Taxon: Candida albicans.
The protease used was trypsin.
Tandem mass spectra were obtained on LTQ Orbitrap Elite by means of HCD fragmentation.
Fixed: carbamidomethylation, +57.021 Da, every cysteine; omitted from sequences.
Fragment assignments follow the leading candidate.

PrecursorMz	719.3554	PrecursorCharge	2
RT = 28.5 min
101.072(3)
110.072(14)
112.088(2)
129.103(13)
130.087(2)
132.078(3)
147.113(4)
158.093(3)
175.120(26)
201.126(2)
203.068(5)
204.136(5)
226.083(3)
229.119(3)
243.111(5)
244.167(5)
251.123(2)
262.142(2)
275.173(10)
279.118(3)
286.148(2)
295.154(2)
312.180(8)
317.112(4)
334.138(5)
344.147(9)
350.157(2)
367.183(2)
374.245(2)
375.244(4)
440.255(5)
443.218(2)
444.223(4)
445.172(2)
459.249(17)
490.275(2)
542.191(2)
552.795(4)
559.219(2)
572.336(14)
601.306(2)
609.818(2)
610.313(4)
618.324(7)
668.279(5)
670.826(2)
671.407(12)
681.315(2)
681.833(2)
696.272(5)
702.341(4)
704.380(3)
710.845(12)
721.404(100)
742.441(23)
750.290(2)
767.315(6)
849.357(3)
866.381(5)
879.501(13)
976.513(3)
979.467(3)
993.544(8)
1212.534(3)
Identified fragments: 175.12 = y1 +R, 312.18 = y2 +H, 459.25 = y3 +F, 572.34 = y4 +I, 671.41 = y5 +V, 742.44 = y6 +A, 879.50 = y7 +H, 440.26 = y7++, 993.54 = y8 +N, 618.32 = y10++ +NQ, 203.07 = b2 +SD, 317.11 = b3 +N, 445.17 = b4 +Q, 559.22 = b5 +N, 696.27 = b6 +H, 767.32 = b7 +A, 866.38 = b8 +V, 979.47 = b9 +I, 158.09 = y1-NH3, 295.15 = y2-NH3, 976.51 = y8-NH3, 552.80 = y9-NH3++, 609.82 = y10-NH3++, 542.19 = b5-NH3, 750.29 = b7-NH3, 849.36 = b8-NH3, 668.28 = a6, 710.85 = p-NH3++, 243.11 = internal-NQ, 101.07 = imm Q, 110.07 = imm H, 112.09 = imm R-NH3
Top candidate: SDNQNHAVIFHR, confident
Modified residues: none; Precursor error: +3.7 ppm; Bond coverage: 10 of 11; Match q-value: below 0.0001; Organism: Candida albicans; Measured neutral mass: 1436.696 Da; Order not fixed by the main ion series: S1-D2